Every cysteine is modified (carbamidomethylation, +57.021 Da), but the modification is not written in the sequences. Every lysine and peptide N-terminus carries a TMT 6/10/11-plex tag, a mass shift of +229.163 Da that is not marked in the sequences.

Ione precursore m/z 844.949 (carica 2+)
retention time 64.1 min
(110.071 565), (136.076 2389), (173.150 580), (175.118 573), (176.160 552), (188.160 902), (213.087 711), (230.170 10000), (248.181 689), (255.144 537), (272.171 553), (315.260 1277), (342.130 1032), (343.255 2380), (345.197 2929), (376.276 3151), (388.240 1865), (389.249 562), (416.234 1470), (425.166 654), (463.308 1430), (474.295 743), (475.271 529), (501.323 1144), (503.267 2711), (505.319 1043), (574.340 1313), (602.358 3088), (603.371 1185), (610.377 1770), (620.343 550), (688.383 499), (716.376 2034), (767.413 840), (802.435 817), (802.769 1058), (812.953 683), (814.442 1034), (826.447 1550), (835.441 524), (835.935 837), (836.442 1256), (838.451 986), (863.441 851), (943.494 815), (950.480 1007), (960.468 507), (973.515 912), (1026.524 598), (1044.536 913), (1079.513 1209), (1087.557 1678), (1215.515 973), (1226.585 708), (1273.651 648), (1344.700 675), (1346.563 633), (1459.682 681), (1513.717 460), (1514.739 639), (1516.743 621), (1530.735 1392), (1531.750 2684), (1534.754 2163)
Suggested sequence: DASVNFSEFSK - 0.99
Mods: only the fixed ones
Chemical formula: C70[13C]8H119N15[15N]2O24
Bond coverage: 10 of 10
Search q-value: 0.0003
Neutral mass: 1687.883 Da
Stretches of unproven order: none
Fragment annotation:
376.276  y(1)
463.308  y(2)
610.377  y(3)
826.447  y(5)
973.515  y(6)
1087.557  y(7)
1273.651  y(9)
1344.700  y(10)
345.197  b(1)
416.234  b(2)
503.267  b(3)
716.376  b(5)
863.441  b(6)
950.480  b(7)
1079.513  b(8)
1226.585  b(9)
388.240  a(2)
475.271  a(3)
688.383  a(5)
835.935  prec-18^2
836.442  prec-17^2
230.170  cleaved tag

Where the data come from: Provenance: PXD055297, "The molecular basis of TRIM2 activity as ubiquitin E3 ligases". Species in the dataset: Homo sapiens and Mus musculus. Experimental condition: method: TMT isobaric labelling, high pH reversed-phase fractionation, nanoLC-MS/MS DDA; fraction: fraction 11. Proteolytic enzyme: trypsin. The fragmentation method was HCD.